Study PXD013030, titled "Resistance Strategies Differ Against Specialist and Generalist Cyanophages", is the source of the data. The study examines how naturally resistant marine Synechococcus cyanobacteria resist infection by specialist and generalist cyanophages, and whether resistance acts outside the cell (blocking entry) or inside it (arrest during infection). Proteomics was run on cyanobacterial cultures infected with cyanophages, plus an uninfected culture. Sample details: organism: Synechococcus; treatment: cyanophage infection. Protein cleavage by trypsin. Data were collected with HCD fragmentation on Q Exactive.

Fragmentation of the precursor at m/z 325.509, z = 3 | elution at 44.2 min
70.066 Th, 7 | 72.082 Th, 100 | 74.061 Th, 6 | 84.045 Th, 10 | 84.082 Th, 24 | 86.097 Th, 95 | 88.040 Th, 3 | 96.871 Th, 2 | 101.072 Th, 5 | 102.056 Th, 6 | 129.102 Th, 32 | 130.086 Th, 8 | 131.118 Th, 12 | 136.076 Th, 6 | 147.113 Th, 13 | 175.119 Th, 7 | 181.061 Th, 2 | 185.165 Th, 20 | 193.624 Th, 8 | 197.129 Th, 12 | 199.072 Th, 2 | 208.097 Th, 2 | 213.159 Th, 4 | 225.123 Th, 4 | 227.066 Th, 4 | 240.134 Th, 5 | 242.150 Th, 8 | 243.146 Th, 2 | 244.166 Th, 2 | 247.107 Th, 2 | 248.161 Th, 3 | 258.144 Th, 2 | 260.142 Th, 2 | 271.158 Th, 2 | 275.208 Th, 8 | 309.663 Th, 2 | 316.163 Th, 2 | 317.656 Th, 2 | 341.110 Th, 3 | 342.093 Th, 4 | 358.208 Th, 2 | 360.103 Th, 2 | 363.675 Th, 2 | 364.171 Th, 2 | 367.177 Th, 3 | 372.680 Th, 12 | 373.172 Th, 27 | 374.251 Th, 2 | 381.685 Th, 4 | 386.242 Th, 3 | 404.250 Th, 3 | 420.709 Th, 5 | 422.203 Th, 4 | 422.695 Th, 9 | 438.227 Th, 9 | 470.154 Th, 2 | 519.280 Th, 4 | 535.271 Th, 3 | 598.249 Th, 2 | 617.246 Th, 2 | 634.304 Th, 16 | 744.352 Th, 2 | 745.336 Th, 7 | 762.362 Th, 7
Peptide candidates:
  VLQDDEKK 0.99
Modifications: none; Molecular formula: C41H71N11O16; Bond coverage: 7 of 7; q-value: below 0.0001; Neutral mass: 973.505 Da; Residues the ladder does not order: none
Matched peaks: [(147.113, "y1"), (74.061, "y1²⁺"), (275.208, "y2"), (404.250, "y3"), (519.280, "y4"), (260.142, "y4²⁺"), (634.304, "y5"), (317.656, "y5²⁺"), (762.362, "y6"), (381.685, "y6²⁺"), (438.227, "y7²⁺"), (213.159, "b2"), (129.102, "y1-H2O"), (130.086, "y1-NH3"), (386.242, "y3-H2O"), (193.624, "y3-H2O²⁺"), (744.352, "y6-H2O"), (745.336, "y6-NH3"), (372.680, "y6-H2O²⁺"), (373.172, "y6-NH3²⁺"), (185.165, "a2"), (240.134, "int. EK-H2O"), (242.150, "int. LQ"), (258.144, "int. EK"), (342.093, "int. DDE-H2O"), (360.103, "int. DDE"), (72.082, "immonium V"), (84.045, "immonium E-H2O"), (84.082, "immonium K-NH3"), (86.097, "immonium L/I"), (88.040, "immonium D"), (101.072, "immonium Q"), (102.056, "immonium E")]